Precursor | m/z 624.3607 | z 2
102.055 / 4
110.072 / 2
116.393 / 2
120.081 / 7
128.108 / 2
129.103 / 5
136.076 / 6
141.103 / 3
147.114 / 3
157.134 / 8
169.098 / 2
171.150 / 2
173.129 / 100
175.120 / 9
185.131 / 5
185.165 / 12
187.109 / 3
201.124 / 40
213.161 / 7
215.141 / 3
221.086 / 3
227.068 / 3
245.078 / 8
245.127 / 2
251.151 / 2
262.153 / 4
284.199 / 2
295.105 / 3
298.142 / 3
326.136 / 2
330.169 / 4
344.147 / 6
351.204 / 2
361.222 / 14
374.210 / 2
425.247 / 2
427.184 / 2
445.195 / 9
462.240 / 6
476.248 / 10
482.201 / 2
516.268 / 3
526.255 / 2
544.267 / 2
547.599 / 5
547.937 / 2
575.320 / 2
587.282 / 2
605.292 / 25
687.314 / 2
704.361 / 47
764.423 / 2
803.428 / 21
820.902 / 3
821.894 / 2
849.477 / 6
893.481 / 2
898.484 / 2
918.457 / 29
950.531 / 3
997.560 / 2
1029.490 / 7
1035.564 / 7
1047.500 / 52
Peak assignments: y1-18 = 129.103, imm Y = 136.076, y1 = 147.114, a2 = 185.165, b2 = 213.161, y4 = 462.240, y5 = 575.320, y9 = 1035.564
Best match: IVSPYIIPSMK
ID confidence: 90%
Other candidates: none in contention
Modifications: none | Formula: C59H98N12O15S | Precursor error: +5.9 ppm | Matched intensity: 9% | Backbone bonds with an ion: 4 of 10 | Protein: Cytochrome b mRNA maturase bI2 (BI2, P03873) | Location: 406-416 | Residues the ladder does not order: I1-V2, S3-I6, P8-M10
Further peaks fit a co-eluting peptide: SIEDVVEDVSR, 2+, precursor 624.31. Ions: y1 = 175.120, b2 = 201.124, y2 = 262.153, b3 = 330.169, y3 = 361.222, b4 = 445.195, y4 = 476.248, b5 = 544.267, y5 = 605.292, y6 = 704.361, y7 = 803.428, y8 = 918.457, y9 = 1047.500

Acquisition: The sample is from Saccharomyces cerevisiae. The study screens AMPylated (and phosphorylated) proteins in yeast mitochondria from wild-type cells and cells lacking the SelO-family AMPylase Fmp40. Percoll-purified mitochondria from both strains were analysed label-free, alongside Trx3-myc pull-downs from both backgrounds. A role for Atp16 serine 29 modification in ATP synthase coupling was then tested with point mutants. Experimental condition: material: mitochondria; genotype: fmp40 deletion; method: Orbitrap Exploris 480, DDA positive mode. Protease for the digest: trypsin. Fragmentation was done with HCD.